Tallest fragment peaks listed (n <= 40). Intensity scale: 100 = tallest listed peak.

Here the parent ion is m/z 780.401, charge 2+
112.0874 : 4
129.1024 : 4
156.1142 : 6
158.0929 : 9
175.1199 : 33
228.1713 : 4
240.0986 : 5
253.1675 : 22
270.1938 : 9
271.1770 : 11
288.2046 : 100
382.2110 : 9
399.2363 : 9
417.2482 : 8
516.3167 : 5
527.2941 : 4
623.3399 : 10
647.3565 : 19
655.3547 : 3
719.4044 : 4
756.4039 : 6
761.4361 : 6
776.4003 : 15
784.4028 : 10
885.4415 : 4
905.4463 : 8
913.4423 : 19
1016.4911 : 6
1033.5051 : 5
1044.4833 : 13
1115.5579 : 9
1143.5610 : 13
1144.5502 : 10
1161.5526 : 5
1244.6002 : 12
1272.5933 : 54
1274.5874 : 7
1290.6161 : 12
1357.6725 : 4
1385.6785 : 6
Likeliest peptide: LREQQEEMVELR - 99%
Cleavages seen: 10 of 11
Protein match: Kinesin-like protein KIF7 (KIF7, Q2M1P5)
Residues: 524-535
Observed mass: 1558.787 Da
Residues whose order the peaks leave open: L1-R2
Matched peaks: 288.2046 is y2+ | 1272.5933 is b10+ | 175.1199 is y1+ | 253.1675 is b2-NH3+ | 647.3565 is y5+ | 913.4423 is b7+ | 776.4003 is y6+ | 1143.5610 is b9+ | 1044.4833 is b8+ | 1290.6161 is y10+ | 1244.6002 is a10+ | 271.1770 is y2-NH3+ | 784.4028 is b6+ | 270.1938 is b2+ | 158.0929 is y1-NH3+ | 1115.5579 is a9+ | 399.2363 is b3+ | 382.2110 is b3-NH3+ | 905.4463 is y7+ | 417.2482 is y3+ | 756.4039 is a6+ | 1016.4911 is a8+ | 1385.6785 is b11+ | 1033.5051 is y8+ | 516.3167 is y4+ | 1161.5526 is y9+ | 885.4415 is a7+ | 527.2941 is b4+ | 112.0874 is Imm-R-NH3 | 655.3547 is b5+

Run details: Sample: Homo sapiens. Cleaved with trypsin. Method used for fragmentation: HCD.